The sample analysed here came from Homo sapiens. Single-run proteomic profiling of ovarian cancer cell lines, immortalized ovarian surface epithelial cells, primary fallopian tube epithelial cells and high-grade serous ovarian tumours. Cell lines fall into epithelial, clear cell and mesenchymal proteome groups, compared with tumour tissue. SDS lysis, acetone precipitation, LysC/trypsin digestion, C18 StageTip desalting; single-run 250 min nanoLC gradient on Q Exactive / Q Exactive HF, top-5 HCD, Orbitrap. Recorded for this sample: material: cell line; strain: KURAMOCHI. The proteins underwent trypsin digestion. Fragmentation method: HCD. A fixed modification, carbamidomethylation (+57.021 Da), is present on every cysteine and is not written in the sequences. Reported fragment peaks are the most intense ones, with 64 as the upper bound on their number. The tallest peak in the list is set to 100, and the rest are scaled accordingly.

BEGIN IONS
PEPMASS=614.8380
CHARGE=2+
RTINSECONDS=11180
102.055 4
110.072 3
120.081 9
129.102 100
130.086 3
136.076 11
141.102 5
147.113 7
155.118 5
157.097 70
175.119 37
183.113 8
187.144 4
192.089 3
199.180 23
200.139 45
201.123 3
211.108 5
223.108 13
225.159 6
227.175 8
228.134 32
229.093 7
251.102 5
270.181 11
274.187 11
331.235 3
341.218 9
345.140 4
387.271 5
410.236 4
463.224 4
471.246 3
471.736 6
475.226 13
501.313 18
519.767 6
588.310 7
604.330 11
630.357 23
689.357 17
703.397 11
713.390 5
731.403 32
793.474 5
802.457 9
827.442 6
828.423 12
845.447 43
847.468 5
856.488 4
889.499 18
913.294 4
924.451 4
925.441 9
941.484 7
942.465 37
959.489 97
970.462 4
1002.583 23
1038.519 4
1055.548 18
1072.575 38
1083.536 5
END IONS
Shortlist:
- (carb)-IINNTENLVR	secure
Modifications: carbamylation on the N-terminus; Precursor mass error: +3.5 ppm; Matched intensity: 69%; Bond coverage: 9 of 9; Protein: Phosphoserine aminotransferase (PSAT1, Q9Y617); Location: 52-61; Species: Homo sapiens; Order not fixed by the main ion series: none
Identified fragments:
102.055: E immonium
129.102: a1+
157.097: b1+
175.119: y1+
200.139: int(IN-CO)
228.134: int(IN)
229.093: int(NN)
270.181: b2+
274.187: y2+
345.140: int(NTE)
387.271: y3+
471.246: y8-H2O++
471.736: y8-NH3++
501.313: y4+
630.357: y5+
713.390: y6-H2O+
731.403: y6+
827.442: y7-H2O+
828.423: y7-NH3+
845.447: y7+
941.484: y8-H2O+
942.465: y8-NH3+
959.489: y8+
1055.548: y9-NH3+
1072.575: y9+